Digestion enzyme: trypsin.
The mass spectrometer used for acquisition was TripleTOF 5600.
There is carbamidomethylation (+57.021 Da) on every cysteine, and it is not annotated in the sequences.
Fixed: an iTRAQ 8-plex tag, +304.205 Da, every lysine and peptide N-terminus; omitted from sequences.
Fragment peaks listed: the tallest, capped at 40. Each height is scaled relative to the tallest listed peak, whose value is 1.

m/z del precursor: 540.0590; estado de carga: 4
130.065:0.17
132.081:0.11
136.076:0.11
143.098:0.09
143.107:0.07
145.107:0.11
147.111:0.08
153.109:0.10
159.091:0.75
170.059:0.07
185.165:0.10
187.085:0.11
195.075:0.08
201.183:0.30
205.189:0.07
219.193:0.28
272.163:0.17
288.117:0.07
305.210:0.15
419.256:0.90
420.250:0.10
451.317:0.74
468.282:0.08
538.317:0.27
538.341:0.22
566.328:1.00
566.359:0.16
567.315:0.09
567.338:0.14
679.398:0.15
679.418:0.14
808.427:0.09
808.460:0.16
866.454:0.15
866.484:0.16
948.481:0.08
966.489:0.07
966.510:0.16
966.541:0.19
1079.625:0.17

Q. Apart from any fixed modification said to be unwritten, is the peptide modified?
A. Negative.

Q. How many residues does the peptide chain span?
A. It contains 14 residues.

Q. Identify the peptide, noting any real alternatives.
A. NFLETGLIVGGWDK (prob. 99%)

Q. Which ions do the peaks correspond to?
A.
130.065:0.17 ?
132.081:0.11 ?
136.076:0.11 ?
143.098:0.09 ?
143.107:0.07 ?
145.107:0.11 ?
147.111:0.08 ?
153.109:0.10 ?
159.091:0.75 imm. W
170.059:0.07 ?
185.165:0.10 ?
187.085:0.11 ?
195.075:0.08 ?
201.183:0.30 ?
205.189:0.07 ?
219.193:0.28 ?
272.163:0.17 internal-TGL
288.117:0.07 ?
305.210:0.15 ?
419.256:0.90 b1
420.250:0.10 ?
451.317:0.74 y1
468.282:0.08 ?
538.317:0.27 ?
538.341:0.22 ?
566.328:1.00 b2
566.359:0.16 ?
567.315:0.09 ?
567.338:0.14 ?
679.398:0.15 ?
679.418:0.14 b3
808.427:0.09 ?
808.460:0.16 b4
866.454:0.15 y5
866.484:0.16 ?
948.481:0.08 ?
966.489:0.07 ?
966.510:0.16 b6
966.541:0.19 ?
1079.625:0.17 b7